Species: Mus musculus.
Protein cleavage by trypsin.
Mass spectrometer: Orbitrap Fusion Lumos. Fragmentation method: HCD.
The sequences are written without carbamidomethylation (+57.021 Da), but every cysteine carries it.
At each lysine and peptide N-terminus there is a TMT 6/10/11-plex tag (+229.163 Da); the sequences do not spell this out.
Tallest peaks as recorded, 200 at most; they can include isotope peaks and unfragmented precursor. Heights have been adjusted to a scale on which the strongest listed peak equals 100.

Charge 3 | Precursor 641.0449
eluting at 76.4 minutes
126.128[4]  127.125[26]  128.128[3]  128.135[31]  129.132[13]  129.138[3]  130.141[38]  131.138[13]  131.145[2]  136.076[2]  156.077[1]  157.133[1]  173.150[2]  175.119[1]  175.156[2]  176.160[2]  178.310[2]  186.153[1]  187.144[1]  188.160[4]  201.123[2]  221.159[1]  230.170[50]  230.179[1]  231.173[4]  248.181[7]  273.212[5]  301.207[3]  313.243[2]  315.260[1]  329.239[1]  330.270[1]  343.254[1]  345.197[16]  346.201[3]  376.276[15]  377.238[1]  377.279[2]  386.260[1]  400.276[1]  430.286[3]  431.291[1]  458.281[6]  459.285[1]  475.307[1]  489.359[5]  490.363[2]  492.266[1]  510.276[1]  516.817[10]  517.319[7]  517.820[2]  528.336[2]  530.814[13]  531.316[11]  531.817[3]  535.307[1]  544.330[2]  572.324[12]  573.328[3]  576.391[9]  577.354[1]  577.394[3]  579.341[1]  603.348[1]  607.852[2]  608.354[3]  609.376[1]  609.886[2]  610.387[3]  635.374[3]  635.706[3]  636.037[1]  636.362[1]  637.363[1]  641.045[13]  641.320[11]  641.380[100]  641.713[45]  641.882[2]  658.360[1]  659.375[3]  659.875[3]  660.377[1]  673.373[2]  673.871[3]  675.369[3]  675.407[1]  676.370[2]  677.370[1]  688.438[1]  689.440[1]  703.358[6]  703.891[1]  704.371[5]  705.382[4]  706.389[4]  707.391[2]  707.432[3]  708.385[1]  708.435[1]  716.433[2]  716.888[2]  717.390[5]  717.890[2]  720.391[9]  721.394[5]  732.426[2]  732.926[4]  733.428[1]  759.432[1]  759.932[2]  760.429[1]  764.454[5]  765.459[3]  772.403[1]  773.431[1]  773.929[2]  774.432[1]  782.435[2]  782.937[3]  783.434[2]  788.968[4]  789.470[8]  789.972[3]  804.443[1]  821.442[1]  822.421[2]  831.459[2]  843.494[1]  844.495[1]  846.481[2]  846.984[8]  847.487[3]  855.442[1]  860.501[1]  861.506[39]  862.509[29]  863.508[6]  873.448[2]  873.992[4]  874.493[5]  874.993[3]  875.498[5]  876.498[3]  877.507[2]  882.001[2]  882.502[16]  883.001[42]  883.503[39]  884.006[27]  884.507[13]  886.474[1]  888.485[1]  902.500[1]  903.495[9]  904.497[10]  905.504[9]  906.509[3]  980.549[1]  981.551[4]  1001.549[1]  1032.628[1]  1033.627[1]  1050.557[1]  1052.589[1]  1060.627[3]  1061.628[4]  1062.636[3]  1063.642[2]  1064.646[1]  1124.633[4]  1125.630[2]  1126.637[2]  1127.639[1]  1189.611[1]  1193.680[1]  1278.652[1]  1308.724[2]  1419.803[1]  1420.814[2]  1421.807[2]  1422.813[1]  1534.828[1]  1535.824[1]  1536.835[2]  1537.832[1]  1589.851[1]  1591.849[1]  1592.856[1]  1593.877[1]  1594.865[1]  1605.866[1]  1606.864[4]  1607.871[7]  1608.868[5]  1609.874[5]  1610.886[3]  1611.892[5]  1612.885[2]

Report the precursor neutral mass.
1920.113 Da, i.e. (m/z − 1.00728) × 3.

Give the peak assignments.
y1 at 376.28, y2 at 489.36, y3 at 576.39, y4 at 707.43, y5 at 764.45, y6 at 861.51, y7^2 at 609.89, y8^2 at 675.41, y9^2 at 732.43, y10^2 at 788.97, b1 at 345.20, b2 at 458.28, b3 at 572.32, b4 at 703.36, b5 at 1060.63, b5^2 at 530.81, b6^2 at 579.34, b7^2 at 607.85, b8^2 at 673.37, b9^2 at 716.89, b10^2 at 773.43, y6-18 at 843.49, a2 at 430.29, a3 at 544.33, a4 at 675.37, a5 at 1032.63, precursor-17^3 at 635.37, precursor^3 at 641.05, int NMK at 603.35, int LNMK at 716.43, whole tag at 230.17, tag reporter at 126.13, tag reporter at 127.13, tag reporter at 128.13, tag reporter at 128.14, tag reporter at 129.13, tag reporter at 129.14, tag reporter at 130.14, tag reporter at 131.14, tag reporter at 131.15, whole tag iso1 at 231.17, b1 iso1 at 346.20, y1 iso1 at 377.28, a2 iso1 at 431.29, b2 iso1 at 459.29, y2 iso1 at 490.36, b5^2 iso1 at 531.32, b5^2 iso2 at 531.82, b3 iso1 at 573.33, y3 iso1 at 577.39, b7^2 iso1 at 608.35, y7^2 iso1 at 610.39, precursor-17^3 iso1 at 635.71, precursor-17^3 iso2 at 636.04, a4 iso1 at 676.37, a4 iso2 at 677.37, y4 iso1 at 708.44, y5 iso1 at 765.46, y6-18 iso1 at 844.50, y6 iso1 at 862.51, y6 iso2 at 863.51, a5 iso1 at 1033.63

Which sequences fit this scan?
1) DLNMKPGMSLK (secure)

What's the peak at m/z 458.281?
m/z 458.281 is identified as b2, representing the first 2 residues (DL), charge 1+.

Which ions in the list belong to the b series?
b1, b2, b3, b4, b5, b6, b7, b8, b9 and b10.

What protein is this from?
Galectin-2 (Lgals2, Q9CQW5), residues 9 to 19.

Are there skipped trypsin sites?
It has none.